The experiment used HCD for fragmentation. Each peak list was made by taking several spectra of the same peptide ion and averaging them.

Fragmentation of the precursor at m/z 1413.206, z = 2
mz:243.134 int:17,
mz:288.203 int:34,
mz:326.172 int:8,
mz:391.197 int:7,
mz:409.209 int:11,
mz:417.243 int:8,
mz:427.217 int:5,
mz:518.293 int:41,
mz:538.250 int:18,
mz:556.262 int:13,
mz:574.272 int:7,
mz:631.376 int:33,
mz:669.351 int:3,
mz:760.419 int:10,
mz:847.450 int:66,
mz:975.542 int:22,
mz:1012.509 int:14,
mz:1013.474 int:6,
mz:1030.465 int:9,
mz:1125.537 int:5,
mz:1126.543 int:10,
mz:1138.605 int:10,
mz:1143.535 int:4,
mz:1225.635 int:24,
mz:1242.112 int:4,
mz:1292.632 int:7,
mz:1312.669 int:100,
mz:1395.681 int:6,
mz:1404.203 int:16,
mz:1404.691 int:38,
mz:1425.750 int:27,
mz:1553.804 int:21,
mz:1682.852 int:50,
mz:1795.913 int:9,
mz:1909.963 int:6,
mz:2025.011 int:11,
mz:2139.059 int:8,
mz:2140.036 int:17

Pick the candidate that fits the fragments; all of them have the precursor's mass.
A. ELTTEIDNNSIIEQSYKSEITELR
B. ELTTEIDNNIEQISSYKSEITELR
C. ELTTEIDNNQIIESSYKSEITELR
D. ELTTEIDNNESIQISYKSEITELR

Candidate B: ELTTEIDNNIEQISSYKSEITELR. Per candidate, the matched b and y ions number 17 for A, 21 for B, 18 for C and 17 for D.

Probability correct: 0.99
Ions assigned:
  288.203 y2
  417.243 y3
  518.293 y4
  631.376 y5
  760.419 y6
  847.450 y7
  975.542 y8
  1138.605 y9
  1225.635 y10
  1312.669 y11
  1425.750 y12
  1553.804 y13
  1682.852 y14
  1795.913 y15
  1909.963 y16
  1012.509 y17²⁺
  2139.059 y18
  243.134 b2
  574.272 b5
  1030.465 b9
  1143.535 b10
  326.172 b3-H2O
  427.217 b4-H2O
  556.262 b5-H2O
  669.351 b6-H2O
  1125.537 b10-H2O
  1404.203 parent-H2O²⁺
  1404.691 parent-NH3²⁺
  2140.036 y18 iso1